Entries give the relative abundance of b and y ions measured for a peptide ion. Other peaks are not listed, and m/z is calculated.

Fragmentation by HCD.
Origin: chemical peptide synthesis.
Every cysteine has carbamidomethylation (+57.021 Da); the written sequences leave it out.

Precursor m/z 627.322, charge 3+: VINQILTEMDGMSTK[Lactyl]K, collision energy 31
147.113 209 y1
213.160 308 b2
268.158 35 y4²⁺
327.203 118 b3
333.678 26 y5²⁺
347.229 441 y2
419.702 20 y7²⁺
448.277 341 y3
455.261 461 b4
485.223 52 y8²⁺
535.309 999 y4
549.744 6 y9²⁺
568.345 488 b5
600.268 24 y10²⁺
656.810 8 y11²⁺
666.349 230 y5
681.429 129 b6
713.352 8 y12²⁺
723.371 701 y6
782.477 69 b7
834.403 2 y14²⁺
838.398 809 y7
911.520 57 b8
969.438 351 y8
1098.481 114 y9
1157.587 4 b10
1199.528 123 y10
1214.609 20 b11
1312.612 53 y11
1425.696 4 y12
1432.681 1 b13

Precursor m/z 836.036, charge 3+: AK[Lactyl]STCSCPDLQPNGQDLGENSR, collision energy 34
175.119 324 y1
262.151 42 y2
272.160 64 b2
359.193 63 b3
505.237 47 y4
562.258 216 y5
593.776 185 y11²⁺
675.342 358 y6
790.369 187 y7
918.428 49 y8
975.449 241 y9
1089.492 130 y10
1186.545 999 y11
1314.603 66 y12

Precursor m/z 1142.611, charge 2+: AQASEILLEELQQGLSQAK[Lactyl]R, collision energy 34
175.119 557 y1
200.103 488 b2
271.140 236 b3
358.172 57 b4
375.235 138 y2
446.272 237 y3
487.215 167 b5
574.331 227 y4
600.299 275 b6
661.363 559 y5
713.383 180 b7
774.447 87 y6
831.468 712 y7
955.509 64 b9
959.527 574 y8
1084.552 110 b10
1087.585 797 y9
1200.670 609 y10
1329.712 749 y11
1458.755 999 y12
1571.839 809 y13
1684.923 533 y14
1798.007 127 y15

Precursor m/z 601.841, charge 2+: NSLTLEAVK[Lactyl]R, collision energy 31
175.119 263 y1
202.082 430 b2
315.166 324 b3
375.235 189 y2
394.237 18 y6²⁺
416.214 130 b4
444.761 6 y7²⁺
474.303 158 y3
501.303 18 y8²⁺
529.298 18 b5
544.819 5 y9²⁺
545.341 374 y4
658.341 3 b6
674.383 660 y5
729.378 24 b7
787.467 493 y6
888.515 999 y7
1001.599 262 y8
1088.631 30 y9

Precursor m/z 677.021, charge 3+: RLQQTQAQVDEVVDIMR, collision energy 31
175.119 512 y1
210.125 23 y3²⁺
270.192 122 b2
306.159 243 y2
378.212 37 b6²⁺
398.251 94 b3
413.730 448 b7²⁺
419.243 373 y3
431.229 36 y7²⁺
477.759 133 b8²⁺
526.310 239 b4
527.294 164 b9²⁺
534.270 353 y4
602.306 32 y10²⁺
627.357 163 b5
633.339 645 y5
637.824 28 y11²⁺
649.328 53 b11²⁺
698.863 50 b12²⁺
732.407 460 y6
752.377 24 y13²⁺
755.416 631 b6
826.453 419 b7
861.450 414 y7
862.452 238 b15²⁺
927.973 30 b16²⁺
954.512 540 b8
976.477 999 y8
1053.580 113 b9
1075.545 555 y9
1168.607 54 b10
1203.604 56 y10
1297.650 51 b11
1396.718 5 b12

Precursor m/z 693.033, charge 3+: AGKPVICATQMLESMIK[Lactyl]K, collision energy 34
129.066 57 b2
147.113 369 y1
257.161 142 b3
347.229 999 y2
453.282 257 b5
460.313 340 y3
513.774 144 b10²⁺
566.366 455 b6
591.353 244 y4
678.385 662 y5
807.428 896 y6
920.512 627 y7
1051.553 490 y8
1179.611 131 y9
1280.659 55 y10

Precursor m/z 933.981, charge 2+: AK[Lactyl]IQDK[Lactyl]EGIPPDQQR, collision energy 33
175.119 44 y1
272.160 185 b2
303.178 15 y2
385.245 64 b3
431.236 135 y3
513.303 15 b4
546.263 30 y4
628.330 21 b5
643.316 55 y5
740.369 999 y6
828.446 19 b6
853.453 22 y7
910.474 123 y8
957.489 7 b7
1014.510 36 b8
1039.517 79 y9
1127.594 14 b9
1239.633 60 y10
1354.660 65 y11
1482.718 47 y12
1595.802 29 y13

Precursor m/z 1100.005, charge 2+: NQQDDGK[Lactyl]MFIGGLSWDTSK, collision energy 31
147.113 157 y1
234.145 142 y2
243.109 334 b2
335.193 275 y3
371.167 194 b3
450.219 312 y4
486.194 77 b4
532.275 4 y10²⁺
601.221 91 b5
636.299 256 y5
658.243 56 b6
682.301 7 b12²⁺
723.331 384 y6
771.387 5 y13²⁺
782.359 24 b14²⁺
836.415 62 y7
857.411 3 y15²⁺
858.359 85 b7
875.399 2 b15²⁺
893.436 248 y8
950.458 999 y9
978.954 10 y17²⁺
989.399 63 b8
1042.983 14 y18²⁺
1063.542 323 y10
1136.468 57 b9
1210.610 396 y11
1249.552 33 b10
1341.651 260 y12
1541.767 21 y13
1563.711 2 b14
1598.788 108 y14
1713.815 52 y15
1828.842 73 y16
1956.901 7 y17

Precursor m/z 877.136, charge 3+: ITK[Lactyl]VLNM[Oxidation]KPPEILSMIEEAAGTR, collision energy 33
175.119 148 y1
215.139 90 b2
276.167 16 y2
314.207 15 b5²⁺
333.188 101 y3
371.229 25 b6²⁺
404.225 128 y4
415.255 298 b3
475.262 211 y5
514.324 248 b4
604.305 308 y6
605.847 15 b10²⁺
627.408 54 b5
670.368 89 b11²⁺
726.910 40 b12²⁺
733.348 620 y7
741.451 32 b6
758.887 18 y14²⁺
783.452 71 b13²⁺
807.414 568 y15²⁺
826.968 19 b14²⁺
846.432 603 y8
871.461 96 y16²⁺
888.486 69 b7
944.979 26 y17²⁺
977.472 345 y9
1002.000 62 y18²⁺
1016.581 42 b8
1058.542 132 y19²⁺
1064.504 999 y10
1108.077 36 y20²⁺
1177.588 444 y11
1208.135 44 y21²⁺
1290.672 150 y12
1339.729 52 b11
1419.715 21 y13
1452.813 26 b12
1516.768 164 y14
1613.820 722 y15
1741.915 25 y16

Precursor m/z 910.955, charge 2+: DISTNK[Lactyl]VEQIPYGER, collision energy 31
175.119 914 y1
229.118 350 b2
316.150 189 b3
361.183 201 y3
524.246 151 y4
621.299 999 y5
731.357 107 b6
734.383 228 y6
753.383 130 y12²⁺
830.425 122 b7
862.442 218 y7
959.468 56 b8
991.484 177 y8
1087.527 19 b9
1090.553 308 y9
1404.712 17 y11
1592.792 50 y13

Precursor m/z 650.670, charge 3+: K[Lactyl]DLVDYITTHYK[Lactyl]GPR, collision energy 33
175.119 97 y1
272.172 49 y2
316.150 730 b2
329.193 238 y3
415.219 190 y6²⁺
429.234 506 b3
465.743 108 y7²⁺
516.267 210 y8²⁺
528.303 30 b4
529.309 200 y4
572.809 193 y9²⁺
643.330 53 b5
654.341 282 y10²⁺
692.373 470 y5
711.854 385 y11²⁺
761.388 299 y12²⁺
806.393 43 b6
817.930 220 y13²⁺
829.432 456 y6
875.444 171 y14²⁺
888.446 14 b14²⁺
930.479 469 y7
1031.527 999 y8
1144.611 288 y9
1307.674 109 y10
1421.695 10 b11
1422.701 217 y11
1521.770 17 y12